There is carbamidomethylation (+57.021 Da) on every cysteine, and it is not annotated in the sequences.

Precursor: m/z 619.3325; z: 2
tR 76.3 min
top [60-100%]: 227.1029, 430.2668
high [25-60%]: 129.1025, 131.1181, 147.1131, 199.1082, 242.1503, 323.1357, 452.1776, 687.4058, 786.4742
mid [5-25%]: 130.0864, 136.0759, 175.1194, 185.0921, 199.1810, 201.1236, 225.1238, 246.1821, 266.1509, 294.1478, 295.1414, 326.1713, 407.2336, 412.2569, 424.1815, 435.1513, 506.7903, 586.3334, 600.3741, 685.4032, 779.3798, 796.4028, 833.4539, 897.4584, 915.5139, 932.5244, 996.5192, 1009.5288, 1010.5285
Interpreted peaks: 147.1131 -> y1, 294.1478 -> y2, 407.2336 -> y3, 796.4028 -> y6, 897.4584 -> y7, 996.5192 -> y8, 242.1503 -> b2, 129.1025 -> y1-18, 130.0864 -> y1-17, 779.3798 -> y6-17, 833.4539 -> y7-64, 932.5244 -> y8-64, 225.1238 -> b2-17
Assignment: LQVTFNQLM[Oxidation]K
Confidence in the match: 99%
PTMs: oxidation on M9 | Elemental formula: C55H92N14O16S | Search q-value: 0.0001 | Neutral mass: 1236.650 Da

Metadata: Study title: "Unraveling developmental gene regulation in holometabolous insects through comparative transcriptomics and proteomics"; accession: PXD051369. The sample was taken from Bombyx mori. The sample: material: whole animal; time: egg, freshly laid (white); stage: egg. Proteolytic enzyme: trypsin. Measured on Orbitrap Exploris 480 (HCD).